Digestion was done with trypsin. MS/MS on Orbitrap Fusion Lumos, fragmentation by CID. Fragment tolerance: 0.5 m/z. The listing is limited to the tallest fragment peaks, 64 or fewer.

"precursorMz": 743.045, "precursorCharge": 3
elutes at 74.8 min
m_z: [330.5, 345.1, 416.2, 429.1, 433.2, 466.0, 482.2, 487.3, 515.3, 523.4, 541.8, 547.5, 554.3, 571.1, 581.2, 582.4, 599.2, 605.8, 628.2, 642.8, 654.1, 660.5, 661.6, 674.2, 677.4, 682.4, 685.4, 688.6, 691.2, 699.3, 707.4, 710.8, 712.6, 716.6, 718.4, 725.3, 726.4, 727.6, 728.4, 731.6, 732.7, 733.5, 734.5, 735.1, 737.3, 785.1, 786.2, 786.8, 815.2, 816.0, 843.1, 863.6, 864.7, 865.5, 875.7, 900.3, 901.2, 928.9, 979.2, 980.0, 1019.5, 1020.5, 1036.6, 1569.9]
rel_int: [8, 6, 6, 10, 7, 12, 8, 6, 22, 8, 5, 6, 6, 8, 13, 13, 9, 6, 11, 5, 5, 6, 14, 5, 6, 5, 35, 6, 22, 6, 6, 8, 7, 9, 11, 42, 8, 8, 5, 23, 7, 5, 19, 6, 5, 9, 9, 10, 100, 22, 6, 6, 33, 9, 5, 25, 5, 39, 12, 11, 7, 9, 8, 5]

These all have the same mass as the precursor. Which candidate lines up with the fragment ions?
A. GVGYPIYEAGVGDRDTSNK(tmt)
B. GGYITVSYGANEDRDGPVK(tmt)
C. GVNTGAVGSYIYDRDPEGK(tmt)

C: GVNTGAVGSYIYDRDPEGK(tmt).

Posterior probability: 0.99
Peak assignments:
y2	433.2
y4(2+)	330.5
y6(2+)	466.0
y7(2+)	523.4
y9(2+)	661.6
y11(2+)	786.8
y12(2+)	815.2
y13(2+)	864.7
y14(2+)	900.3
y15(2+)	928.9
y16(2+)	979.2
y17(3+)	691.2
b5	429.1
b7	599.2
b11	1019.5
b15(2+)	785.1
y2-NH3	416.2
b6-H2O	482.2
b7-H2O	581.2
b7-NH3	582.4
b9-H2O	725.3
b14-H2O(2+) or y18-H2O(3+)	718.4
precursor-H2O(3+)	737.3
b9-H2O M+1	726.4